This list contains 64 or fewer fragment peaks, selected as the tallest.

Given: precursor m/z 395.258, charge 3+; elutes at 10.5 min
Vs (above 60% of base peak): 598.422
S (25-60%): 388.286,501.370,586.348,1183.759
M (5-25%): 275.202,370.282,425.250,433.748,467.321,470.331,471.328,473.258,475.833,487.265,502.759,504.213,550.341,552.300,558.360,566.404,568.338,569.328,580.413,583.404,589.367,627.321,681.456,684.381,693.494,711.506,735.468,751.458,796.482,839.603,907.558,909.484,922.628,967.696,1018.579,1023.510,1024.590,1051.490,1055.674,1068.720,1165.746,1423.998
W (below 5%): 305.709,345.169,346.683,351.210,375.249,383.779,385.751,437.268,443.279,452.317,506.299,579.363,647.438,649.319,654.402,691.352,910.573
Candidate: DTKKLPIIKK
Match probability: 0.99
Modifications: none
Protein match: Oxysterol-binding protein-related protein 9 (OSBPL9, Q96SU4)
Protein positions: 643-652
Taxon: Homo sapiens
Precursor neutral mass: 1182.752 Da
Order not fixed by the main ion series: none
Assignments: 598.42 is y5, 1183.76 is precursor, 586.35 is b5, 388.29 is y3, 501.37 is y4, 967.70 is y8, 1068.72 is y9, 569.33 is b5-NH3, 275.20 is y2, 711.51 is y6, 471.33 is TKKL internal, 568.34 is b5-H2O, 839.60 is y7, 796.48 is b7, 558.36 is a5, 475.83 is y8-NH3 2+, 473.26 is b4, 370.28 is y3-H2O, 467.32 is KKLP internal, 452.32 is KLPI internal, 345.17 is b3

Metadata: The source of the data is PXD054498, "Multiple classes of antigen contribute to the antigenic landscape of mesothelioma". Source organism: Homo sapiens. Sample details: material: pleural effusion cells; clinical group: epithelioid malignant pleural mesothelioma; extract: HLA class I peptides (W6/32 immunoprecipitation). No enzymatic digestion preceded the measurement of these peptides. Instrument = Bruker Daltonics timsTOF series.